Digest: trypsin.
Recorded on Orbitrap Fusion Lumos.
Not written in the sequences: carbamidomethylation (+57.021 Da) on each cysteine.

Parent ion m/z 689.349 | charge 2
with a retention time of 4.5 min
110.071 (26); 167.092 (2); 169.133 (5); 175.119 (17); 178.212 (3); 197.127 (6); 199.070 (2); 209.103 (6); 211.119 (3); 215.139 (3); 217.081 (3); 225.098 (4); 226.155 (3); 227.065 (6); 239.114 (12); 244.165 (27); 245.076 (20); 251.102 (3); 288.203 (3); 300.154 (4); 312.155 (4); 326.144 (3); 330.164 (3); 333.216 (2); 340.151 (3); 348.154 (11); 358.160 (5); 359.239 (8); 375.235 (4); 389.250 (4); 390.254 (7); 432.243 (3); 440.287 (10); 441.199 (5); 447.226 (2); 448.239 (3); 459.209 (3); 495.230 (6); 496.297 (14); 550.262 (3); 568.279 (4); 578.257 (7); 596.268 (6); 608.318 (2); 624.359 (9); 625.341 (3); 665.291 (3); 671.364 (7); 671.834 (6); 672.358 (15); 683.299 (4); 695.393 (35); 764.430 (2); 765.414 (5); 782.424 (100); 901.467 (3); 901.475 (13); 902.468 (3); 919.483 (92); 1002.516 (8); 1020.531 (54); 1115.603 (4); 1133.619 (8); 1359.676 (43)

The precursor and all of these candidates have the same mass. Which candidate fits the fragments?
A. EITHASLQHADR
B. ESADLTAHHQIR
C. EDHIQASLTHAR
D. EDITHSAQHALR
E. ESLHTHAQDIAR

Selected: D, EDITHSAQHALR. Matches (b and y ions) = 2 for A, 3 for B, 3 for C, 15 for D and 5 for E.

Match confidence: 99%
Labelled peaks:
110.07 → immonium H
175.12 → y1
197.13 → internal-IT-H2O
209.10 → internal-HA
211.12 → internal-TH-CO
215.14 → internal-IT
217.08 → a2
225.10 → internal-HS
227.07 → b2-H2O
239.11 → internal-TH
245.08 → b2
288.20 → y2
326.14 → internal-THS
330.16 → a3
340.15 → b3-H2O
358.16 → b3
359.24 → y3
441.20 → b4-H2O
459.21 → b4
496.30 → y4
578.26 → b5-H2O
596.27 → b5
624.36 → y5
665.29 → b6-H2O
683.30 → b6
695.39 → y6
782.42 → y7
901.48 → y8-H2O
919.48 → y8
1002.52 → y9-H2O
1020.53 → y9
1115.60 → y10-H2O
1133.62 → y10